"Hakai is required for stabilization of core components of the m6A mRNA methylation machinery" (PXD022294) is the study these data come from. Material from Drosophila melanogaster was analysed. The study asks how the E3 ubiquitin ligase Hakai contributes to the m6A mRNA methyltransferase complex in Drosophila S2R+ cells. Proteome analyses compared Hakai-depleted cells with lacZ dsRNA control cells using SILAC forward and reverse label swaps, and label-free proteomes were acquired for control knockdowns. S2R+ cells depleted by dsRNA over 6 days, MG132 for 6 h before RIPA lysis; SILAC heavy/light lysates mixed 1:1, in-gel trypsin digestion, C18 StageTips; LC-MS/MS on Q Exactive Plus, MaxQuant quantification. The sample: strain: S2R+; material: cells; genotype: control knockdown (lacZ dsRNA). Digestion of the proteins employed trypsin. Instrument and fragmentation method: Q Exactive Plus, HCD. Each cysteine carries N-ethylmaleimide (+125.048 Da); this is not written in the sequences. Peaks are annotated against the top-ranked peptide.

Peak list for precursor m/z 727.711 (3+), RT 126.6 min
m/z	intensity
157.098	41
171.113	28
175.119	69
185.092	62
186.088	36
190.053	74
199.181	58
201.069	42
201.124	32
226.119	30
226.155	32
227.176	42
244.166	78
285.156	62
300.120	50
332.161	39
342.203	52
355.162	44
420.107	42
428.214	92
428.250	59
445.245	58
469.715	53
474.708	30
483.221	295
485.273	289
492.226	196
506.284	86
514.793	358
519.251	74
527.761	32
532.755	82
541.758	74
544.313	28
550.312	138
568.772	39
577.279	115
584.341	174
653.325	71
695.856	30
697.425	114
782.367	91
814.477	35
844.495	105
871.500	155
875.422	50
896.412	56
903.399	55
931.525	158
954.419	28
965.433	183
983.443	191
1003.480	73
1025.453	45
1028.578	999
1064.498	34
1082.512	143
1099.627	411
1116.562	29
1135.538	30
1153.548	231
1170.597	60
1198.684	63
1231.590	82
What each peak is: y2 244.166 | y4 428.250 | y5 485.273 | y6 584.341 | y7 697.425 | y8 844.495 | y9 931.525 | y10 1028.578 | y10 2+ 514.793 | y11 2+ 550.312 | y12 1198.684 | b2 226.155 | b3 2+ 157.098 | b4 428.214 | b7 653.325 | b8 782.367 | b9 896.412 | b10 983.443 | b10 2+ 492.226 | b11 1082.512 | b11 2+ 541.758 | b12 1153.548 | b12 2+ 577.279 | y10-NH3 2+ 506.284 | b10-H2O 965.433 | b10-H2O 2+ 483.221 | b11-H2O 1064.498 | b11-H2O 2+ 532.755 | b12-H2O 1135.538 | internal-VA 171.113 | internal-PS 185.092 | internal-PGA 226.119 | internal-PSD 300.120 | internal-PSF 332.161 | internal-PGAE 355.162 | internal-PSFL 445.245 | internal-PSFLV 544.313
Candidates, best first:
1) KPSDPGAENSVAPSFLVGPSPK	very strong, 99%
Mods: none
Chemical formula: C97H153N25O32
Cleavages seen: 16 of 21
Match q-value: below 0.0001
Precursor neutral mass: 2180.111 Da
Order not fixed by the main ion series: K1-P2, P5-A7, P19-S20, P21-K22